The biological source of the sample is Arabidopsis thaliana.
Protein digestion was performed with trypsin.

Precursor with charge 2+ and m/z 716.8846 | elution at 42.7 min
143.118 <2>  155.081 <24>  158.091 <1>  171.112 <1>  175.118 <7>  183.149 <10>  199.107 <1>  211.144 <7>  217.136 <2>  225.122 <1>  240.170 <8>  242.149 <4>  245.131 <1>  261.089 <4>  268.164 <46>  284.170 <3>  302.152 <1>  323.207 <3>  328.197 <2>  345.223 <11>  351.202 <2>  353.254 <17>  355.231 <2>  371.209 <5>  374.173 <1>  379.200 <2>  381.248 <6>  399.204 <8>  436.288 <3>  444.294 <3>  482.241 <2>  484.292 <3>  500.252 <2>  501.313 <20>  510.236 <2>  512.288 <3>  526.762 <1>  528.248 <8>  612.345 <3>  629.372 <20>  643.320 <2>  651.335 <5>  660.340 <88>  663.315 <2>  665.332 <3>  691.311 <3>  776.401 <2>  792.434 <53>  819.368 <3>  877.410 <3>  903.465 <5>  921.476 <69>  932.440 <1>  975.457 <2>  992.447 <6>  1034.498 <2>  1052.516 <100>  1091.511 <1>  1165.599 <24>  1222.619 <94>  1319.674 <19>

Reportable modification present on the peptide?
No, nothing to report.

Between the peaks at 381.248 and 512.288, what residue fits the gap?
The residue mass of methionine (M) is 131.040, which matches the gap of 131.040.

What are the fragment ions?
175.118: y1
345.223: y3
444.294: y4
501.313: y5
629.372: y6
792.434: y7
921.476: y8
1052.516: y9
526.762: y9++
1165.599: y10
1222.619: y11
1319.674: y12
660.340: y12++
211.144: b2
268.164: b3
381.248: b4
512.288: b5
158.091: y1-NH3
328.197: y3-NH3
612.345: y6-NH3
903.465: y8-H2O
1034.498: y9-H2O
651.335: y12-H2O++
183.149: a2
240.170: a3
353.254: a4
484.292: a5
143.118: internal-GL-CO
155.081: internal-PG
171.112: internal-GL
217.136: internal-LM-CO
245.131: internal-LM
261.089: internal-ME
302.152: internal-GLM
374.173: internal-LME
399.204: internal-PGLM
528.248: internal-PGLME
691.311: internal-PGLMEY

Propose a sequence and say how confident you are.
LPGLMEYQGVGLR
Certainty: almost certain

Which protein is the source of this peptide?
SNF1-related protein kinase catalytic subunit alpha KIN10 (KIN10, Q38997), residues 370 to 382 (not unique: other genes encoding it, 3).

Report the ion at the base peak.
m/z 1052.516 is assigned as y9, that is, the last 9 residues (MEYQGVGLR), charge 1+.

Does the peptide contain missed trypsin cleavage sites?
No missed sites.